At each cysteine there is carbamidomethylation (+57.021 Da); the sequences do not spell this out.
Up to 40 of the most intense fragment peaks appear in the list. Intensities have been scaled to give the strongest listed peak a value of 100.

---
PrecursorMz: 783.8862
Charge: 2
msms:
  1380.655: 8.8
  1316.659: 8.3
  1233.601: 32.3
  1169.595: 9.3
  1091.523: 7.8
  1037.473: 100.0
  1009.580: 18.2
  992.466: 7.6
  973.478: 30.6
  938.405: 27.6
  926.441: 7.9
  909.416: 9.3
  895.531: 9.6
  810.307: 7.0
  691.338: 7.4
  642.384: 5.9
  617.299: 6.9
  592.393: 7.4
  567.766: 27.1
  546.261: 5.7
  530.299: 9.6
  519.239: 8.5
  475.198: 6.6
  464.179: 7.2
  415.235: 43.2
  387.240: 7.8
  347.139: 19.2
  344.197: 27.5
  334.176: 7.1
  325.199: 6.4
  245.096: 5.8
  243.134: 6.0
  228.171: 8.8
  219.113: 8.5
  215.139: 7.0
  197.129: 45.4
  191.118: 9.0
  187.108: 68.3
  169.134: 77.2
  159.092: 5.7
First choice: VKDGYQM[+15.9949]AQPVFAP
How sure: confident, 99%
Modified residues: oxidation on M7; Elemental formula: C71H107N17O21S; Matched intensity: 81%; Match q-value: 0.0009; Protein: Macrophage colony-stimulating factor 1 receptor (Csf1r, P09581); Position in protein: 867-880; Protein's organism: Mus musculus; Order not fixed by the main ion series: V1-K2, D3-Q6, M7-A8, A13-P14
Labelled peaks: PV-CO internal at 169.13, y(2) at 187.11, FA-CO internal at 191.12, PV internal at 197.13, FA internal at 219.11, b(2) at 228.17, y(3) at 334.18, PVF internal at 344.20, QM[+15.9949]A internal at 347.14, y(4)-H2O at 415.24, DGYQ internal at 464.18, QM[+15.9949]AQ internal at 475.20, b(9)^2+ at 519.24, y(5) at 530.30, b(5)-NH3 at 546.26, b(10)^2+ at 567.77, b(11)^2+ at 617.30, b(6) at 691.34, b(8) at 909.42, b(9)-CH4SO at 973.48, b(9) at 1037.47, b(11)-CH4SO at 1169.60, b(11) at 1233.60, b(12)-CH4SO at 1316.66, b(12) at 1380.66

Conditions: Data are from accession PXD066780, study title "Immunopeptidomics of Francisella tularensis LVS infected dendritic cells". The peptides were not produced by a protease digestion step. Instrument of acquisition: Q Exactive.